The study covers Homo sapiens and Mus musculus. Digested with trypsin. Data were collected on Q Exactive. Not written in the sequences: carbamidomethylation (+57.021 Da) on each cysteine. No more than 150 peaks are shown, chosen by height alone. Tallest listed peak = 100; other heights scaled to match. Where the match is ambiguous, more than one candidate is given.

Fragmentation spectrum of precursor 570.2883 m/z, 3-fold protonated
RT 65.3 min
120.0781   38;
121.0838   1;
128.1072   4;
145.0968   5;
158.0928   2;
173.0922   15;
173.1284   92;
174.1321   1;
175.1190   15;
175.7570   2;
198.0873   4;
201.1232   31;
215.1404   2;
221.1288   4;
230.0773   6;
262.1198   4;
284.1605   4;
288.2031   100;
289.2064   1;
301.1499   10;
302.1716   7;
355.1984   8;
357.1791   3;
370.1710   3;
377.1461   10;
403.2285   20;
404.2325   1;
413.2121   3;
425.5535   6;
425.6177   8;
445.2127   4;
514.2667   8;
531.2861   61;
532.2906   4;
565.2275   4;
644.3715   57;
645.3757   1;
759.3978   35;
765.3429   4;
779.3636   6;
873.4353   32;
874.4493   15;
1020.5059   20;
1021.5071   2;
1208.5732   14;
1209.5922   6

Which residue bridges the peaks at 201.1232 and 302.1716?
It works out to 101.0484, which fits threonine (T) (residue mass 101.0477).

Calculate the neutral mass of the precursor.
The calculation (m/z − 1.00728) × 3 returns 1707.843 Da.

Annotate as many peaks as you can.
120.0781 = imm F | 145.0968 = int(TA-CO) | 158.0928 = y1-NH3 | 173.0922 = int(TA) | 173.1284 = a2 | 174.1321 = a2+i | 175.1190 = y1 | 201.1232 = b2 | 215.1404 = int(IT) | 230.0773 = int(ND) | 262.1198 = int(FN) | 284.1605 = b3-H2O | 288.2031 = y2 | 289.2064 = y2+i | 301.1499 = int(TAQ) | 302.1716 = b3 | 355.1984 = b4-H2O | 357.1791 = int(DLQ) | 377.1461 = int(FND) | 403.2285 = y3 | 404.2325 = y3+i | 514.2667 = y4-NH3 | 531.2861 = y4 | 532.2906 = y4+i | 644.3715 = y5 | 645.3757 = y5+i | 759.3978 = y6 | 873.4353 = y7 | 1020.5059 = y8 | 1021.5071 = y8+i | 1208.5732 = y10

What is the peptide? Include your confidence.
SITAQSTFNDLQDLR
Certainty: 99%